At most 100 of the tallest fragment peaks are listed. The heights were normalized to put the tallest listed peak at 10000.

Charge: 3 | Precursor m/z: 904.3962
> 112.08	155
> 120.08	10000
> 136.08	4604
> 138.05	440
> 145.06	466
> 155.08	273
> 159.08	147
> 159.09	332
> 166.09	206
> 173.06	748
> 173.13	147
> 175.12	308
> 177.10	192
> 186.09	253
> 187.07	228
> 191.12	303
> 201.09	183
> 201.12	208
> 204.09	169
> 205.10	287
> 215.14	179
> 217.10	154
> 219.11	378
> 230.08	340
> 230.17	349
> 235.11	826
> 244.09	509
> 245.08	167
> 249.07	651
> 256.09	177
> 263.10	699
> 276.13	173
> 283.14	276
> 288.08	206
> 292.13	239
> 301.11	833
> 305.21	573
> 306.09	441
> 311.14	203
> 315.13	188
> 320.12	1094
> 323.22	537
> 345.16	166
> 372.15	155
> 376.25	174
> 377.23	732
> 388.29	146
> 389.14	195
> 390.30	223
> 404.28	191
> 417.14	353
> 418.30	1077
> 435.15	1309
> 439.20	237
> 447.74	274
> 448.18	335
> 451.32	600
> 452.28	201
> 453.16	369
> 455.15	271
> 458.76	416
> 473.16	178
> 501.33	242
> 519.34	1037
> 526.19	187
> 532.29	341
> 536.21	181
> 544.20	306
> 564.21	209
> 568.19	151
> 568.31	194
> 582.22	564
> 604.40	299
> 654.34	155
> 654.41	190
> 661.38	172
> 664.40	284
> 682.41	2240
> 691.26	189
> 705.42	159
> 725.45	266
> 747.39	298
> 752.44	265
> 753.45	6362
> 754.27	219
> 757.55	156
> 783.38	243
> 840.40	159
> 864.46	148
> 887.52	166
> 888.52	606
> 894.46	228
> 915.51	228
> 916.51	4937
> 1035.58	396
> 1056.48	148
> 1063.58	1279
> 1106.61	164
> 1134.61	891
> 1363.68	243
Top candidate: [TMTpro]-LTYAYFAGGDAGDAFDGFDFGDD
Confidence in the match: 99%
Molecular formula: C118[13C]7H164N24[15N]2O42
Mass error: -0.2 ppm
Cleavages seen: 12 of 22
Protein match: Fibrinogen gamma chain (FGG, P02679)
Organism: Homo sapiens
Cleavage: one end was not made by the enzyme
Order taken from the database: G8-D10, A11-F18
Fragment matches: 120.08 is F immonium, 753.45 is b4, 916.51 is b5, 136.08 is Y immonium, 682.41 is b3, 435.15 is y4-H2O, 1063.58 is b6, 320.12 is internal FDG, 418.30 is b1, 519.34 is b2, 1134.61 is b7, 301.11 is internal AGGD, 235.11 is internal YA, 173.06 is internal GD, 263.10 is internal FD, 249.07 is y2, 888.52 is a5, 305.21 is tag ion, 244.09 is internal GDA, 145.06 is internal GD-CO, 306.09 is y3, 1035.58 is a6, 219.11 is internal FA, 453.16 is y4, 230.08 is internal GGD, 191.12 is internal FA-CO, 205.10 is internal GF, 664.40 is b3-H2O, 283.14 is internal YF-CO, 725.45 is a4, 186.09 is internal AGG, 1363.68 is b10, 501.33 is b2-H2O, 439.20 is internal YFAG, 187.07 is internal DA, 390.30 is a1, 754.27 is y7-H2O, 288.08 is y3-H2O, 311.14 is internal YF, 177.10 is internal GF-CO, 654.41 is a3, 315.13 is internal AGDA, 276.13 is internal FAG, 1106.61 is a7, 568.19 is y5, 159.08 is internal DA-CO

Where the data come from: Taxon: Homo sapiens. enzyme=trypsin. Spectra were recorded on Orbitrap Exploris 480 using HCD fragmentation.